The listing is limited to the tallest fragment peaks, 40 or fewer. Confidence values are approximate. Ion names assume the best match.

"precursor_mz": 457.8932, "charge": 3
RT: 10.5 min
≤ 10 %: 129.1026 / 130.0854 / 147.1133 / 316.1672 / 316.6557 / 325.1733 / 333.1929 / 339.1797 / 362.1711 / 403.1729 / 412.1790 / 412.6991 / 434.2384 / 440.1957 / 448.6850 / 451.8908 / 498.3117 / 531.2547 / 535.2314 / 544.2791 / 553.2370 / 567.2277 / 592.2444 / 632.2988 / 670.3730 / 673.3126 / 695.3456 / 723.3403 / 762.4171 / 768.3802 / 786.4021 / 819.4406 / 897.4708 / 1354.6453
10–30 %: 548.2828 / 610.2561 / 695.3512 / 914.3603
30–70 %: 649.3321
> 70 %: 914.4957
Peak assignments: [(129.10, "y1-H2O"), (130.09, "y1-NH3"), (147.11, "y1"), (316.17, "y2-NH3"), (316.66, "y5-NH3^2+"), (325.17, "y5^2+"), (333.19, "y2"), (362.17, "b7^2+"), (412.70, "b8^2+"), (434.24, "y3"), (451.89, "precursor-H2O^3+"), (531.25, "y4-NH3"), (535.23, "b5-H2O"), (548.28, "y4"), (553.24, "b5"), (592.24, "b6-H2O"), (610.26, "b6"), (632.30, "y5-NH3"), (649.33, "y5"), (695.35, "a7"), (723.34, "b7"), (762.42, "y6"), (819.44, "y7")]
Match: AQHSEGITNTWK [0.99]
Mods: none
Elemental formula: C59H90N18O20
Theoretical neutral mass: 1370.6579 Da
Backbone bonds with an ion: 7 of 11
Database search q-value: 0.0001

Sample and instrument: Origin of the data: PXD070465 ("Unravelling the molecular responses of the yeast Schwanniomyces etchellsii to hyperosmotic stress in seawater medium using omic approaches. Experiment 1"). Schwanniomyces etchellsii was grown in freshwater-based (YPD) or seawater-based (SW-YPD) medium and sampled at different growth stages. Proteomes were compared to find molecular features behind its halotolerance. The sample: organism: Schwanniomyces etchellsii; strain: CECT 11406; material: yeast cells. The sample was digested using trypsin. Spectrometer: TripleTOF 6600+.